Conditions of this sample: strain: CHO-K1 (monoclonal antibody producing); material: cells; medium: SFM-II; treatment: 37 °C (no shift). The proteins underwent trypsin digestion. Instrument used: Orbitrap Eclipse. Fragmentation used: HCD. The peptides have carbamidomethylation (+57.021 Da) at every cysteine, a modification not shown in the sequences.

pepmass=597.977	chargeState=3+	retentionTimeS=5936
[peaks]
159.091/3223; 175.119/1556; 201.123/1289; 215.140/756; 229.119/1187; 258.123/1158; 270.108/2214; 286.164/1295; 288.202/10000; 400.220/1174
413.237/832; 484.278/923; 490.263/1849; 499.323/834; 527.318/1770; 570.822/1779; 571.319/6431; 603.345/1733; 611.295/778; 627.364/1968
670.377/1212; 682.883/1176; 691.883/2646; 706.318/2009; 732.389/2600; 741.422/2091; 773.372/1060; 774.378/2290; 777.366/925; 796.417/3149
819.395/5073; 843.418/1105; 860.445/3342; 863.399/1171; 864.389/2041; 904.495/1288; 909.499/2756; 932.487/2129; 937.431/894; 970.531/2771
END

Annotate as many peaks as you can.
175.119 y1 +R
288.202 y2 +L
490.263 y4 +SD
603.345 y5 +I
732.389 y6 +E
860.445 y7 +Q
706.318 b6
819.395 b7 +L
932.487 b8 +I
843.418 y7-NH3
286.164 b2-H2O
413.237 int. EGLI
484.278 int. LIQE

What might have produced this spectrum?
FRDTEGLIQEISDLR - 99%
Likely interfering peptide: AKDIVPGDIVEIAVGDKVPADIR (4+), giving b5 527.318, y5 571.319, b8 796.417, b9 909.499, y9 970.531